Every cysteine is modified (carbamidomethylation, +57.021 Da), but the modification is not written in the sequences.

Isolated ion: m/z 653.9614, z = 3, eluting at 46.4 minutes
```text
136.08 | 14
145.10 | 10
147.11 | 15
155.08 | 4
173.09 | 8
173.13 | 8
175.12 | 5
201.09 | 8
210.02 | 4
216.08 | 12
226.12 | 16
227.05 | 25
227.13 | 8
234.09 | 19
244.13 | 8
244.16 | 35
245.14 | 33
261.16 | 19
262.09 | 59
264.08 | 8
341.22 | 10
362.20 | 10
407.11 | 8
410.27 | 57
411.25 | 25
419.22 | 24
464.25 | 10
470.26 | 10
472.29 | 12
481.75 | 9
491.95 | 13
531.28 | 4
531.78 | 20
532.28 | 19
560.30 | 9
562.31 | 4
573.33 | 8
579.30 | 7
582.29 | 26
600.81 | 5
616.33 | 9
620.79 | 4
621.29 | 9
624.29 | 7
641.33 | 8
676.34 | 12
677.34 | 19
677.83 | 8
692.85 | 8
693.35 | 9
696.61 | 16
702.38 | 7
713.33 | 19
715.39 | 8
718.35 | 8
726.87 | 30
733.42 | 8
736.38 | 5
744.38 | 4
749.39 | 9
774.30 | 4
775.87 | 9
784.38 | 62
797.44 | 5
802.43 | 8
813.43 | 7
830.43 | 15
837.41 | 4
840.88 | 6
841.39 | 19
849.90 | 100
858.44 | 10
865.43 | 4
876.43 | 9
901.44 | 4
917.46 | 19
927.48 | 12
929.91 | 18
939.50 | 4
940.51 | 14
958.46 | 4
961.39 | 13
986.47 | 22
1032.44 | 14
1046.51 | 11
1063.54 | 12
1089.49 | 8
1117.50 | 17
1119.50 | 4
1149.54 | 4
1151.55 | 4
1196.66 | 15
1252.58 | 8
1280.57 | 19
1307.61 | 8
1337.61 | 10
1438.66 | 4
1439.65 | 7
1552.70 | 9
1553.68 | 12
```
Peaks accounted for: 147.11 is y1 +K | 261.16 is y2 +N | 362.20 is y3 +T | 419.22 is y4 +G | 582.29 is y5 +Y | 713.33 is y6 +M | 841.39 is y7 +Q | 620.79 is y10^2 +REN | 677.34 is y11^2 +L | 726.87 is y12^2 +V | 784.38 is y13^2 +D | 849.90 is y14^2 +M | 929.91 is y15^2 +C | 262.09 is b2 +TC | 1119.50 is b9 | 244.13 is y2-NH3 | 173.09 is y3-NH3^2 | 718.35 is y12-NH3^2 | 775.87 is y13-NH3^2 | 234.09 is a2 | 407.11 is int. CMD | 136.08 is immonium Y
Putative IDs:
* TCMDVLRENQMYGTNK, probability 0.99
Precursor error: -1.3 ppm
Matched intensity: 37%
Source protein: Kinesin-like protein KIF23 (KIF23, Q02241)
Protein's organism: Homo sapiens
Observed mass: 1958.862 Da

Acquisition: The sample analysed here came from Homo sapiens. Sample details: strain: U2OS; treatment: untreated; time: 0 h; extract: His10-SUMO-2 conjugate purification (denaturing). Protease used: trypsin. The fragments were produced by HCD.